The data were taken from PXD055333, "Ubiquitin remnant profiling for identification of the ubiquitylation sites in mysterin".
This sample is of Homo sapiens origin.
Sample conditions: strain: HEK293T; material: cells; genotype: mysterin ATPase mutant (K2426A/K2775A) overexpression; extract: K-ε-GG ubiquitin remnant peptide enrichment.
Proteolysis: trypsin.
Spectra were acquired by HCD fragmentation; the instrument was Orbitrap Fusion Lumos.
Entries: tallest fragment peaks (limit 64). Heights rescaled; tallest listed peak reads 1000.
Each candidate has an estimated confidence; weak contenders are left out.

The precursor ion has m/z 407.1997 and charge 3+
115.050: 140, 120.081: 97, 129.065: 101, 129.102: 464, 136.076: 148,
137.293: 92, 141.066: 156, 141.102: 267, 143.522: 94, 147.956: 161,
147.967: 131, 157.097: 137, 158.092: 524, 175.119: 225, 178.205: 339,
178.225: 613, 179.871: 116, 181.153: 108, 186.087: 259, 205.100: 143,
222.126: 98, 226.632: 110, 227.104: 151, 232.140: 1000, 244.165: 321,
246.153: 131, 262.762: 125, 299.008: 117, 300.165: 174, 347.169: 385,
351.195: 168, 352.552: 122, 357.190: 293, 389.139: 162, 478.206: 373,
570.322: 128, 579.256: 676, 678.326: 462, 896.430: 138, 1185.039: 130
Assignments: 175.119 y1+ | 232.140 y2+ | 347.169 y3+ | 478.206 y4+ | 579.256 y5+ | 678.326 y6+ | 186.087 b2+ | 158.092 a2+ | 115.050 internal-GG | 129.065 internal-AG | 300.165 internal-GK[+114.0429] | 357.190 internal-GGK[+114.0429]
Peptide call: NAGGK[+114.0429]VTMDGR
Match confidence: 0.99
Modified residues: a diglycine remnant of ubiquitin on K5
Formula: C47H82N18O18S
Mass error: -0.2 ppm
Matched intensity: 48%
Cleavages seen: 7 of 10
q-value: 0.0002
Species: Homo sapiens